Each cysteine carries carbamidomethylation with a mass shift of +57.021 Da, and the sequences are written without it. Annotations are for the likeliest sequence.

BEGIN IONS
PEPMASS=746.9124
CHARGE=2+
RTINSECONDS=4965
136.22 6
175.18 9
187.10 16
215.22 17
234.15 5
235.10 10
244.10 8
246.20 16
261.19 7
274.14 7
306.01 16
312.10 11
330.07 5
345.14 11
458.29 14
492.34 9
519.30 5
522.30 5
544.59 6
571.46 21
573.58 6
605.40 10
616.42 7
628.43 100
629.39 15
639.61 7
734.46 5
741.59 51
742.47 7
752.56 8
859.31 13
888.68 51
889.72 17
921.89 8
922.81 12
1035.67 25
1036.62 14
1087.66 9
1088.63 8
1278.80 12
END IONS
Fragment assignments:
m/z 175.18: y(1)
m/z 187.10: a(2)
m/z 215.22: b(2)
m/z 274.14: y(2)
m/z 306.01: y(6)-H2O^2
m/z 458.29: b(4)
m/z 571.46: y(5)
m/z 573.58: y(10)-H2O^2
m/z 605.40: b(5)
m/z 628.43: y(6)
m/z 629.39: y(6)+i
m/z 734.46: b(6)-H2O
m/z 741.59: y(7)
m/z 742.47: y(7)+i
m/z 752.56: b(6)
m/z 888.68: y(8)
m/z 889.72: y(8)+i
m/z 1035.67: y(9)
m/z 1036.62: y(9)+i
m/z 1278.80: y(11)
Assignment: ITDQFFLGPSLVR (99%)
PTMs: none
Molecular formula: C70H109N17O19
Monoisotopic mass: 1491.8086 Da
Mass error: +1.1 ppm
Backbone bonds with an ion: 8 of 12
Source protein: Outer membrane protein assembly factor BamA (bamA, A0A2N9ASX0)
Residues: 689-701
Neutral mass: 1491.810 Da

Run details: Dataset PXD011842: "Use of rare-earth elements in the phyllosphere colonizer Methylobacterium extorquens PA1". The analysed material came from Methylorubrum extorquens PA1. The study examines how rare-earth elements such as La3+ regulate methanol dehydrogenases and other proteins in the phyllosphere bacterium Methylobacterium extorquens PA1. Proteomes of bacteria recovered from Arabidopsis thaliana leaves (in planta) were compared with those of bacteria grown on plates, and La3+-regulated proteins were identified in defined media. The sample: strain: PA1; material: bacterial cells. Cleavage enzyme: trypsin. Which instrument and fragmentation? Orbitrap Fusion and HCD. Fragment m/z values are accurate only to about 0.5.